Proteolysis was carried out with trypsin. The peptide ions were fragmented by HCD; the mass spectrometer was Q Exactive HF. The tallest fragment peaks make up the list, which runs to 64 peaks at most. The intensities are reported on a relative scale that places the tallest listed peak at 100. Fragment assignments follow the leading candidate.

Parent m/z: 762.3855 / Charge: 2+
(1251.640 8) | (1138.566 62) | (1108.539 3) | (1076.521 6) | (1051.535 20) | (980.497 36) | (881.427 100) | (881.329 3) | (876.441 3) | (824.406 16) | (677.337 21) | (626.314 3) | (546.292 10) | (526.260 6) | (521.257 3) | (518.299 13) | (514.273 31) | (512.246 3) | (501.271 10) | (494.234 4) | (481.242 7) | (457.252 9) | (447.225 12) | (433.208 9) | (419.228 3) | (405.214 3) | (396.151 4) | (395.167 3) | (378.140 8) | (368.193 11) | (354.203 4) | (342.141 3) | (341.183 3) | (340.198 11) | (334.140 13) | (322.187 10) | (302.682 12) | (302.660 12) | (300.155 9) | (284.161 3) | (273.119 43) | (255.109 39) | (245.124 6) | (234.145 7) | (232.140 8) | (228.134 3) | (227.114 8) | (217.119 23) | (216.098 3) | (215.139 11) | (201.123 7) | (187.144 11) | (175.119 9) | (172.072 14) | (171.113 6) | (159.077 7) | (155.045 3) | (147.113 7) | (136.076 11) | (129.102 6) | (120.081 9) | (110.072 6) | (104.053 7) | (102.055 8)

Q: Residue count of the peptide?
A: It has 15 residues.

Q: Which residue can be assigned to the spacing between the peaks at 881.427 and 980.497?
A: The difference is 99.070, which corresponds to valine (V), residue mass 99.068.

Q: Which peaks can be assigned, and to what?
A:
y1 +R	175.119
y2 +G	232.140
y4 +PQ	457.252
y5 +G	514.273
y6 +Y	677.337
y7 +F	824.406
y8 +G	881.427
y9 +V	980.497
y10 +A	1051.535
y11 +S	1138.566
y12 +I	1251.640
b2 +GN	172.072
b3 +T	273.119
b2-NH3	155.045
b3-H2O	255.109
b4-H2O	368.193
b7-NH3	626.314
a3	245.124
internal-SA	159.077
internal-AV	171.113
internal-TI-CO	187.144
internal-IS	201.123
internal-TI	215.139
internal-NT	216.098
internal-AVG	228.134
imm(F)	120.081
imm(Y)	136.076

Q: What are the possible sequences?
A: GNTISAVGFYGPQGR
ID confidence: 99%

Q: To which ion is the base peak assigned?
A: You are looking at y8 at m/z 881.427, which corresponds to the last 8 residues (GFYGPQGR), charge 1+.

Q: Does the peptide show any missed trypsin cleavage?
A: Missed cleavages: none.

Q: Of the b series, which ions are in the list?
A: b2 and b3.